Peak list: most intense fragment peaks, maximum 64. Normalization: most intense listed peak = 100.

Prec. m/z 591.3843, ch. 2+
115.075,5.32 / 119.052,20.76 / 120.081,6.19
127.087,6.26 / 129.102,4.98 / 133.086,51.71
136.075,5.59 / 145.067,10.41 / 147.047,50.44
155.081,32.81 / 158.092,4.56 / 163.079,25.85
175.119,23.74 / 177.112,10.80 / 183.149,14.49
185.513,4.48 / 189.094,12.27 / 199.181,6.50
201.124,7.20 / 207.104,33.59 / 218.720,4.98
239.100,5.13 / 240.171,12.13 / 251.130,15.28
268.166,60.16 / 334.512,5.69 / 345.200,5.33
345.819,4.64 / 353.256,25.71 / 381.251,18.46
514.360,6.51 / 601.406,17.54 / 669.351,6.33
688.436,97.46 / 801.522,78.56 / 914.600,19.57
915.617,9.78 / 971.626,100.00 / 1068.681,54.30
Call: LPGLISSLLLR
Confidence: firm, 99%
Mods: none | Calculated monoisotopic mass: 1180.7543 Da | Precursor error: -0.3 ppm | Explained intensity: 65% | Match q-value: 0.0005 | Protein: tRNA (32-2'-O)-methyltransferase regulator THADA (Thada, A8C756) | Stretches of unproven order: S7-L10
Explained peaks: 971.626 y9; 688.436 y6; 801.522 y7; 268.166 b3; 1068.681 y10; 155.081 int. PG; 353.256 a4; 175.119 y1; 914.600 y8; 381.251 b4; 601.406 y5; 183.149 a2; 240.171 a3; 201.124 int. IS; 127.087 int. PG-CO; 158.092 y1-NH3

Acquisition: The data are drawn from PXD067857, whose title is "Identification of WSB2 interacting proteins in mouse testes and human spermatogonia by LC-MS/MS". The study covers Homo sapiens and Mus musculus. Experimental condition: material: testis lysate; treatment: control IgG pull-down. The protease used was trypsin. The instrument in this experiment was Orbitrap Fusion Lumos. These are deconvoluted peaks, so an ion of higher charge, the precursor included, can appear at its 1+ m/z.